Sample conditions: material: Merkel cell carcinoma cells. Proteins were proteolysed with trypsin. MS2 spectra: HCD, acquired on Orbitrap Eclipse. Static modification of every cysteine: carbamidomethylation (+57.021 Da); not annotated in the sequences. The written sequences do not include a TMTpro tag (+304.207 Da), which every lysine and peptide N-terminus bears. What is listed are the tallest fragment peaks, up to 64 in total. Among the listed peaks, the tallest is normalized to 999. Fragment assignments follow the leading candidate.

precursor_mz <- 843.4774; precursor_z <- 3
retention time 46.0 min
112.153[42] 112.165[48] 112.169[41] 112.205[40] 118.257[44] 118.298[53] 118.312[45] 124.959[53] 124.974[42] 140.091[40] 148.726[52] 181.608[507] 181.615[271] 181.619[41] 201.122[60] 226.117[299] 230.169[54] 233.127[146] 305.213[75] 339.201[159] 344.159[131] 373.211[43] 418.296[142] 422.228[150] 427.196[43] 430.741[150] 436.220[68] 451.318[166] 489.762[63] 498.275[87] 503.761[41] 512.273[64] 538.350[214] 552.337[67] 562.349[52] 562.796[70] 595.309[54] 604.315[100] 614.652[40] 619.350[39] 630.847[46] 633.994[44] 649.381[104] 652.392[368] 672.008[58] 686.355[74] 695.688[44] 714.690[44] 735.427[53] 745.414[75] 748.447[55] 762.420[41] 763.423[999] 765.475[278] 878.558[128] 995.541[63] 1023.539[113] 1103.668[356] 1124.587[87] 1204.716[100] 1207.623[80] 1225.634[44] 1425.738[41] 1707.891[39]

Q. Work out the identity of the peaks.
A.
y1	451.318
y2	538.350
y3	652.392
y4	765.475
y5	878.558
y7	1103.668
y7²⁺	552.337
y8	1204.716
b1	418.296
b3	562.349
b4	649.381
b5	763.423
b7	1023.539
b8	1124.587
b9	1225.634
b11	1425.738
y4-NH3	748.447
b5-H2O	745.414
b9-H2O	1207.623
a5	735.427
a7	995.541
internal TV	201.122
internal PQ	226.117
internal PQI	339.201
whole tag	305.213

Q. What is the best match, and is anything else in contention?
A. LSGSNPYTTVTPQIINSK - 0.99

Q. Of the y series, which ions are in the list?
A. y1, y2, y3, y4, y5, y7 and y8.

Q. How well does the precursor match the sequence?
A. The error is -1.6 ppm relative to the theoretical m/z of 843.4787.

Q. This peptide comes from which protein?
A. Alpha-actinin-4 (ACTN4, O43707), residues 605 to 622.

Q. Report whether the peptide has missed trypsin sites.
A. Zero missed sites.